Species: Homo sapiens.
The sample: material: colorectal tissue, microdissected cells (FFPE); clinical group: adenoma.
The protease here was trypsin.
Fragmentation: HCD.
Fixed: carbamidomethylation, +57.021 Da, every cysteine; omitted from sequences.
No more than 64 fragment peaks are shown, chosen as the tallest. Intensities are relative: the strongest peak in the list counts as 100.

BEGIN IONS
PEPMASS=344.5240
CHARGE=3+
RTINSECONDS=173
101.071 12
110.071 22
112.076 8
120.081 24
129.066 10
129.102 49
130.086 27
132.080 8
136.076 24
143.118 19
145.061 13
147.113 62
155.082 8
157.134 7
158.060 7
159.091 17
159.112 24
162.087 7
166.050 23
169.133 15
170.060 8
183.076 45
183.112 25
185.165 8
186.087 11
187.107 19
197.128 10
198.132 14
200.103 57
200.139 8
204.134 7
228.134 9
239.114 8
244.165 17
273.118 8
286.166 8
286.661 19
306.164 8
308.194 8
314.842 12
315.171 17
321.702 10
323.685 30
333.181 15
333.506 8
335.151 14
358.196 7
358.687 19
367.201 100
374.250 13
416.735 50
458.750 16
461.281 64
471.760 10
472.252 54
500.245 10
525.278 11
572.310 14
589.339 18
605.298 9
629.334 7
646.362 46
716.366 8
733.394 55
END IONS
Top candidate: AQVSGQSARK
Conf.: high
PTMs: none | Molecular formula: C41H74N16O15 | Precursor error: -1.7 ppm | Intensity explained: 68% | Organism: Homo sapiens | Residues the ladder does not order: A1-Q2, A8-R9
Peak identities:
ion	m/z
imm Q	101.071
y1-H2O	129.102
y1-NH3	130.086
int. SG	145.061
y1	147.113
int. VS-CO	159.112
b2-NH3	183.076
int. GQ	186.087
int. VS	187.107
b2	200.103
int. QV-CO	200.139
int. QV	228.134
int. SGQ	273.118
y5-H2O 2+	286.166
y5-NH3 2+	286.661
y6-NH3 2+	315.171
y6 2+	323.685
y7-H2O 2+	358.196
y7-NH3 2+	358.687
y7 2+	367.201
y3	374.250
y8 2+	416.735
y4	461.281
y9-H2O 2+	471.760
y9-NH3 2+	472.252
y5-NH3	572.310
y5	589.339
y6-NH3	629.334
y6	646.362
y7-NH3	716.366
y7	733.394